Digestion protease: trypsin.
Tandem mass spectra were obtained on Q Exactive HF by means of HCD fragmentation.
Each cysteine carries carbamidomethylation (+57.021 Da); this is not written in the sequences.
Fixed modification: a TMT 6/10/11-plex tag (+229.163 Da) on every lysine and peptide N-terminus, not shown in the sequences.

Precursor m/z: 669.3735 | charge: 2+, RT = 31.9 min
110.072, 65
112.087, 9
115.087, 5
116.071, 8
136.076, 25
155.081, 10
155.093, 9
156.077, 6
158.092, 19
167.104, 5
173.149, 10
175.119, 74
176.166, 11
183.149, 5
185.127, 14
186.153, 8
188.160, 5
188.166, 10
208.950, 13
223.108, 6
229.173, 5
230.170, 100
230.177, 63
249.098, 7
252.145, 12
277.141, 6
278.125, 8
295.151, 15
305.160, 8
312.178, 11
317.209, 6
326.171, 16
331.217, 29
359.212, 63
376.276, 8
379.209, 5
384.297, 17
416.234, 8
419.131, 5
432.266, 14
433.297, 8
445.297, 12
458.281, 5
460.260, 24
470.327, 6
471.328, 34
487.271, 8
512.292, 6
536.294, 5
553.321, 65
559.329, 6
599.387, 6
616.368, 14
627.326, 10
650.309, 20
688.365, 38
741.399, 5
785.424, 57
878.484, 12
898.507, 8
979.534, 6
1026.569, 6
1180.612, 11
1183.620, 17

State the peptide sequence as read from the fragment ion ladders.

At charge 2+, a precursor m/z of 669.3735 gives a neutral mass of 1336.732 Da.

y-ion series, C-terminus onward, starting at 19.018 (water plus a proton):
y1 175.119: +156.101 = R
y2 312.178: +137.059 = H
y4 553.321: +241.143 = maybe L/I + Q; order not shown
y? 878.484: +325.163 = a gap, not read here
y? 979.534: +101.050 = T
Delta (MH+ - last y): 358.21 = E with the terminal +229.16

b ions in order from the N-terminus, measured from a proton (1.007):
b1 359.212: +358.205 = E with the terminal +229.16
b2 460.260: +101.048 = T
b? 785.424: +325.164 = a gap, not read here
b? 898.507: +113.083 = L/I
b? 1026.569: +128.062 = Q
Delta mass, final b ion to full peptide (MH+ minus water): 293.16 = maybe H + R; order not shown

From these steps alone: ET{325.164}LQHR. Each L may be isoleucine.

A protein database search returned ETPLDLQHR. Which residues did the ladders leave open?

PLD weighs 325.164, for the gap of 325.164.
Total: 1336.730 Da calculated, 1336.732 Da from the precursor.

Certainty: 0.99
Annotation: [(110.072, "immonium H"), (112.087, "immonium R-NH3"), (158.092, "y1-NH3+"), (175.119, "y1+"), (230.170, "whole tag"), (295.151, "y2-NH3+"), (312.178, "y2+"), (326.171, "int(PLD)"), (331.217, "a1+"), (359.212, "b1+"), (379.209, "int(LQH)"), (432.266, "a2+"), (460.260, "b2+"), (536.294, "y4-NH3+"), (553.321, "y4+"), (785.424, "b5+"), (878.484, "y7+"), (898.507, "b6+"), (979.534, "y8+"), (1026.569, "b7+")]